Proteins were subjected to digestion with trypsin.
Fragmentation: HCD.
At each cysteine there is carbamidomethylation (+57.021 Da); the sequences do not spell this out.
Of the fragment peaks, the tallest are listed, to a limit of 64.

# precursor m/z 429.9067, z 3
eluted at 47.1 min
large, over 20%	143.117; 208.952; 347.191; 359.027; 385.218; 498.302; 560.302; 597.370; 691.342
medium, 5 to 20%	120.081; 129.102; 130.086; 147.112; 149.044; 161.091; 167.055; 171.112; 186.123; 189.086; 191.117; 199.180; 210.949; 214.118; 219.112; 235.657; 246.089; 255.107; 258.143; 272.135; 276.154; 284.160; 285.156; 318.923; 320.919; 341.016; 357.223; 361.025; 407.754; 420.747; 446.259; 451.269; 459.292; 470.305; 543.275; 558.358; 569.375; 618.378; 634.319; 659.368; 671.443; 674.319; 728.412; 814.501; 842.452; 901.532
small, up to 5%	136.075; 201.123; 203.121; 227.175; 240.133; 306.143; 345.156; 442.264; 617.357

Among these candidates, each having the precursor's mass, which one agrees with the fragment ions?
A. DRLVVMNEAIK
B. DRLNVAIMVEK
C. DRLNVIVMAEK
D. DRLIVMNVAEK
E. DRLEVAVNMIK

D (DRLIVMNVAEK). The counts of b and y ions that match are 3 for A, 4 for B, 5 for C, 12 for D and 3 for E.

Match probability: 99%
Peak annotations: b4 at 498.302 | b5 at 597.370 | y5 at 560.302 | y3 at 347.191 | int VA-CO at 143.117 | y6 at 691.342 | b3 at 385.218 | a5 at 569.375 | y1 at 147.112 | y1-H2O at 129.102 | a4 at 470.305 | y4 at 446.259 | int VA at 171.112 | b7 at 842.452 | b6 at 728.412 | b2 at 272.135 | y6-NH3 at 674.319 | y2 at 276.154 | y5-NH3 at 543.275 | y1-NH3 at 130.086 | int MN at 246.089 | y2-H2O at 258.143 | int NV at 214.118 | int NV-CO at 186.123 | b2-NH3 at 255.107 | a3 at 357.223 | int NVA at 285.156 | int LI-CO at 199.180 | int VMN at 345.156 | int LI at 227.175